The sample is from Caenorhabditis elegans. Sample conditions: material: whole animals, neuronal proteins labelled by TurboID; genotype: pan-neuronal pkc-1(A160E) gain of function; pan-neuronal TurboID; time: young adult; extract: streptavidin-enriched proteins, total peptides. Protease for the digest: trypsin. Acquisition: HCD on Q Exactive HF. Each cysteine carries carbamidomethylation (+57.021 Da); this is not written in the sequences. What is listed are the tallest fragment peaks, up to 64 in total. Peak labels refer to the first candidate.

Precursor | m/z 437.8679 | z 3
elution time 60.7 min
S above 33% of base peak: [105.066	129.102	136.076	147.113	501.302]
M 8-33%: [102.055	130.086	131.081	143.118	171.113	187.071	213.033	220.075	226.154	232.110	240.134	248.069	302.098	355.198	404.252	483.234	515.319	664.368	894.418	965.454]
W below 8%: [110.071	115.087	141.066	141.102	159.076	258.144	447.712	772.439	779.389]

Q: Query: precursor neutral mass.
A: 1310.582 Da, the result of (m/z minus 1.00728) times 3.

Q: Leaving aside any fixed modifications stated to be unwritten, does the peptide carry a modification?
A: Negative.

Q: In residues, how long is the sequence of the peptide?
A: Length: 11 residues.

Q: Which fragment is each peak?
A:
y1 +K 147.11
y3 +KE 404.25
y4 +P 501.30
y5 +Y 664.37
y6 +D 779.39
y7 +D 894.42
y7++ 447.71
y8 +A 965.45
y8++ 483.23
b2 +SC 248.07
y1-H2O 129.10
y1-NH3 130.09
y2-H2O 258.14
a2 220.08
int. VA-CO 143.12
int. AD-CO 159.08
int. VA 171.11
int. AD 187.07
int. PK 226.15
int. ADD 302.10
int. PKE 355.20
Imm-E 102.06
Imm-Y 136.08

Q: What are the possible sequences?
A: SCVADDYPKEK, probability 99%

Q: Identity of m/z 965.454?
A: The signal at m/z 965.454 is annotated y8: the last 8 residues (ADDYPKEK), charge 1+.

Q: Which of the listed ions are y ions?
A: y1, y3, y4, y5, y6, y7 and y8.